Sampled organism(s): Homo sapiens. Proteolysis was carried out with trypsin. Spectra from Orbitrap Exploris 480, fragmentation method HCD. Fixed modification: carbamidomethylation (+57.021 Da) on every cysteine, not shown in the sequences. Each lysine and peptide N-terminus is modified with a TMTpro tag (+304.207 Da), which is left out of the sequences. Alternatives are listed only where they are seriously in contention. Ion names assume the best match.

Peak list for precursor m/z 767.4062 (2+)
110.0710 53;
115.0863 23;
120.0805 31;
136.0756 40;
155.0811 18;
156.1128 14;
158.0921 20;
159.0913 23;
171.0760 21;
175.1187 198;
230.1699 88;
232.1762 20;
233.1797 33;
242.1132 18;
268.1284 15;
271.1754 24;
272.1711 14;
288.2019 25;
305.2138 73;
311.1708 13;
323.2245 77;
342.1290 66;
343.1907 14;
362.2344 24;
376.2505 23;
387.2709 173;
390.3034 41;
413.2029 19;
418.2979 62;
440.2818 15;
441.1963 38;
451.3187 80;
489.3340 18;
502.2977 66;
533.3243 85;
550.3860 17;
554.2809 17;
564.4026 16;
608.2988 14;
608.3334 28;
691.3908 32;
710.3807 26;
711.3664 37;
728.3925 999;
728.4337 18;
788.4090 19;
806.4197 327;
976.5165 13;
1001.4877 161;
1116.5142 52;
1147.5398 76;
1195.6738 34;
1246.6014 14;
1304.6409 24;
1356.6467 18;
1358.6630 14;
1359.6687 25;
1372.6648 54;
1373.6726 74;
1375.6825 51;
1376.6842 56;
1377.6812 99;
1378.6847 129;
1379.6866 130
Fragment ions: 175.1187 = y1 +R, 288.2019 = y2 +I, 387.2709 = y3 +V, 502.2977 = y4 +D, 728.3925 = y6 +PE, 1001.4877 = y9 +GTD, 1116.5142 = y10 +N[Deamidated], 418.2979 = b1 +L, 533.3243 = b2 +N[Deamidated], 691.3908 = b4 +GT, 806.4197 = b5 +D, 1147.5398 = b8 +PED, 1246.6014 = b9 +V, 158.0921 = y1-NH3, 271.1754 = y2-NH3, 710.3807 = y6-H2O, 711.3664 = y6-NH3, 788.4090 = b5-H2O, 390.3034 = a1, 342.1290 = int(DPE), 441.1963 = int(PEDV), 554.2809 = int(PEDVI), 305.2138 = whole tag
Hits:
1. LN[Deamidated]GTDPEDVIR, probability 99%
Theoretical neutral mass: 1532.8007 Da; Error: -1.9 ppm; Intensity explained: 64%; Measured neutral mass: 1532.798 Da; Residues the ladder does not order: G3-T4, P6-E7